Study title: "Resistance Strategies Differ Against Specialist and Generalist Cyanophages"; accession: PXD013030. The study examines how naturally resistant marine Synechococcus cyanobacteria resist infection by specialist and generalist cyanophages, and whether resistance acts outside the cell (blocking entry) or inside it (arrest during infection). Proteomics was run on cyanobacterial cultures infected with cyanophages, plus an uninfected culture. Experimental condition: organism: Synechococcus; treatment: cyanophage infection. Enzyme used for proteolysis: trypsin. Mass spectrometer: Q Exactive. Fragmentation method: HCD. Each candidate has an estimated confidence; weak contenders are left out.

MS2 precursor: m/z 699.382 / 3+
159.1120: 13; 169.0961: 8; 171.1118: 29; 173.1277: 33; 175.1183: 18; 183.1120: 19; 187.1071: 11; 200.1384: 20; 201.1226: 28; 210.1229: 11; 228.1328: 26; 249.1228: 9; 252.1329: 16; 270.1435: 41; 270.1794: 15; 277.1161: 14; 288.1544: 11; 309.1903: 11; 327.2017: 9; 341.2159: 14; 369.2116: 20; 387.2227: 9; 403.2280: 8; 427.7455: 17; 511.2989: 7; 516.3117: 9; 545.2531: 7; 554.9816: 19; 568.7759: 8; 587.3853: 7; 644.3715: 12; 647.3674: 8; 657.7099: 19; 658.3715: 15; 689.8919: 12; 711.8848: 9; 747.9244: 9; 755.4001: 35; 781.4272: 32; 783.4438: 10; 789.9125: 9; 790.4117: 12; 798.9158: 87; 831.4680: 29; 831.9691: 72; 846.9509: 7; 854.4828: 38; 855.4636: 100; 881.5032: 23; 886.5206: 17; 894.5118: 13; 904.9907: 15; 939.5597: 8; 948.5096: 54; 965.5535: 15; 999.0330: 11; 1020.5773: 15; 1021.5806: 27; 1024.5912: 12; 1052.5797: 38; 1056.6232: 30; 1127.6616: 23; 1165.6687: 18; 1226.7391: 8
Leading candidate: VTSVLSSEQLSAIHQLLDR
Assignment confidence: 0.99
PTMs: none; Calculated mass: 2095.1273 Da; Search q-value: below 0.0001; Neutral mass: 2095.124 Da
Assignments:
m/z 159.1120: internal SV-CO
m/z 169.0961: internal SV-H2O
m/z 173.1277: a2
m/z 175.1183: y1
m/z 183.1120: b2-H2O
m/z 187.1071: internal SV
m/z 201.1226: b2
m/z 270.1435: b3-H2O
m/z 288.1544: b3
m/z 369.2116: b4-H2O
m/z 387.2227: b4
m/z 403.2280: y3
m/z 516.3117: y4
m/z 644.3715: y5
m/z 647.3674: y11^2
m/z 711.8848: y12^2
m/z 755.4001: y13^2
m/z 781.4272: y6
m/z 789.9125: y14-H2O^2
m/z 790.4117: y14-NH3^2
m/z 798.9158: y14^2
m/z 846.9509: y15-NH3^2
m/z 855.4636: y15^2
m/z 894.5118: y7
m/z 904.9907: y16^2
m/z 948.5096: y17^2
m/z 965.5535: y8
m/z 999.0330: y18^2
m/z 1052.5797: y9
m/z 1165.6687: y10
Probable co-eluting peptide: AVVAGLDELGLLVK (2+, m/z 698.93): b2 171.1118, b3 270.1794, b4 341.2159, y8 886.5206, y10 1056.6232, y11 1127.6616